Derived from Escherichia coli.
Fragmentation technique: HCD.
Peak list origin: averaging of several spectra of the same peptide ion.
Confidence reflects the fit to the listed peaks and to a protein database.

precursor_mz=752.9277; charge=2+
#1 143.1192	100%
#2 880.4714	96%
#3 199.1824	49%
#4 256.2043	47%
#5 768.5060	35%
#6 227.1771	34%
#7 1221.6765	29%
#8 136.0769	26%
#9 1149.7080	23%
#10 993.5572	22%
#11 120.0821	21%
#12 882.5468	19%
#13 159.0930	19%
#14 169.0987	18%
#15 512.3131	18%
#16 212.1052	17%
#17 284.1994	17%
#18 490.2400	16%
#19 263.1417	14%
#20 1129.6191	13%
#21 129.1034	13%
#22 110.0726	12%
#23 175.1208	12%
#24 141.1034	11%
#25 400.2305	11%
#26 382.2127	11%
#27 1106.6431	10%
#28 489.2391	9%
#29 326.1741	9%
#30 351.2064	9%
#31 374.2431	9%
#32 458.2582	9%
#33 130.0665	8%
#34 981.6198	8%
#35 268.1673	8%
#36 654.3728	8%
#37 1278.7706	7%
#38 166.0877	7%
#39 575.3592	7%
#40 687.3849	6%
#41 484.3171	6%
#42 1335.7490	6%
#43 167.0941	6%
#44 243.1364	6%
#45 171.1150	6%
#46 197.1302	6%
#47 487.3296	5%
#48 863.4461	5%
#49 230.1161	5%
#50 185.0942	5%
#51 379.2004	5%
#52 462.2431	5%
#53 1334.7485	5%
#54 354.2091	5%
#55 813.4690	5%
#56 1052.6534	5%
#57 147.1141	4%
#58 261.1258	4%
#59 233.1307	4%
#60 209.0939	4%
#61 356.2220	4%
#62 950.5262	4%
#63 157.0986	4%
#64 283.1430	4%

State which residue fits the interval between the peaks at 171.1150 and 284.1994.
Measured gap 113.0844 versus residue mass 113.0841: a match to leucine or isoleucine (L/I).

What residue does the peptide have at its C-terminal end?
Arginine, symbol R.

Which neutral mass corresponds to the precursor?
Take the m/z, subtract 1.00728, multiply what remains by 2, and you get 1503.841 Da.

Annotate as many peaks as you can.
143.12 → a1
880.47 → y7
199.18 → internal II-CO
256.20 → a2
227.18 → internal II
1221.68 → y10
993.56 → y8
512.31 → b4
284.20 → b2
110.07 → imm. H
175.12 → y1
1106.64 → y9
654.37 → y5
484.32 → a4
1335.75 → y11 M+1
171.12 → b1
863.45 → y7-NH3
1334.75 → y11

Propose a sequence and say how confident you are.
[+57.0215]-ILDIIPETLHQR
P(correct): 0.99
Runners-up: nothing close

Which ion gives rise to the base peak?
m/z 143.1192 corresponds to a1, i.e. the first residue (I), charge 1+, minus CO.

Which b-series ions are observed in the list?
b1, b2 and b4.

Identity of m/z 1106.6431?
m/z 1106.6431, ion y9, the last 9 residues (IIPETLHQR), charge 1+.